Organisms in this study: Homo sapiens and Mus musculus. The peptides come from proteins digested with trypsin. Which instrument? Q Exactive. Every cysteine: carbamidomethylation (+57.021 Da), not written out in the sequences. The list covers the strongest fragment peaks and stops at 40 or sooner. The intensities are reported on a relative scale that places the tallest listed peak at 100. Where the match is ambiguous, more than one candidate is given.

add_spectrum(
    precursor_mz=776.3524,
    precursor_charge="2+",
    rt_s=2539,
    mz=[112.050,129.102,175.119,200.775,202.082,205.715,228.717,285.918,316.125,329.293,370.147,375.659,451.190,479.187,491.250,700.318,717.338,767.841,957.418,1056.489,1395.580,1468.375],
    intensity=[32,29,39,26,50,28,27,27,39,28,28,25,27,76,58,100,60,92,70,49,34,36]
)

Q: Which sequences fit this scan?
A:
1) SNNYVQEPECRR [high, 99%]

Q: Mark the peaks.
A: 175.119 -> y1; 491.250 -> y3; 717.338 -> y5; 202.082 -> b2; 316.125 -> b3; 479.187 -> b4; 700.318 -> y5-NH3; 957.418 -> y7-NH3; 1056.489 -> y8-NH3; 451.190 -> a4; 767.841 -> precursor-NH3(2+)

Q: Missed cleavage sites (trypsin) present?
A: The missed-cleavage count is 1, with no cut after R11.

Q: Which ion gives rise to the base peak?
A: mz=700.318; ion=y5-NH3; description=the last 5 residues (PECRR), charge 1+ after loss of ammonia

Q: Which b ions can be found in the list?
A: b2, b3 and b4.

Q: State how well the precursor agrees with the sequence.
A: The calculated m/z equals 776.3521; accordingly, the error equals +0.4 ppm.